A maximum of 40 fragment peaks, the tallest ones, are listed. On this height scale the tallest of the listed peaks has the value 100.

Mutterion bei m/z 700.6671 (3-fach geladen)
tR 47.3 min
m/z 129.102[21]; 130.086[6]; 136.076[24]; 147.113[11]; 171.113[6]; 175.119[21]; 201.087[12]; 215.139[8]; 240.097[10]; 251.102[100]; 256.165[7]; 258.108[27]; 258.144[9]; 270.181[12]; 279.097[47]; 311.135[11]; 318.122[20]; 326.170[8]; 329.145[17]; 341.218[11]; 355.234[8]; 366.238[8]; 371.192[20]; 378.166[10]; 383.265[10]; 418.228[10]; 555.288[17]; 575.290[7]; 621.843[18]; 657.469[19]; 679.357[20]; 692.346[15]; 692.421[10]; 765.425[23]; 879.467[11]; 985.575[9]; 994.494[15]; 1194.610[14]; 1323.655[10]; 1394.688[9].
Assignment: N(+0.98)YVAEQAESIDNPLHEAAK [very high]
Modified residues: deamidation on N1
Calculated monoisotopic mass: 2098.9807 Da
Error: -0.6 ppm
Intensity explained: 63%
From protein: Osteoclast-stimulating factor 1 (OSTF1, Q92882)
Protein's organism: Homo sapiens
Measured neutral mass: 2098.979 Da
Fragment matches: y1-H2O = 129.102, y1-NH3 = 130.086, Y immonium = 136.076, y1 = 147.113, int(VA) = 171.113, int(AE) = 201.087, int(EQ-H2O) = 240.097, a2 = 251.102, int(EQ) = 258.108, b2 = 279.097, int(AEQ-H2O) = 311.135, int(AEQ) = 329.145, b3 = 378.166, y4 = 418.228, y5 = 555.288, y7 = 765.425, y8 = 879.467, y9 = 994.494, y11 = 1194.610, y12 = 1323.655, y13 = 1394.688

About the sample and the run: Organism(s): Homo sapiens. Sample conditions: clinical group: histologically normal; time: adult; material: monocytes; extract: basic reversed-phase peptide fractionation; method: basic reversed-phase fractionation, LTQ Orbitrap Elite; fraction: 25. Dissociation method: HCD.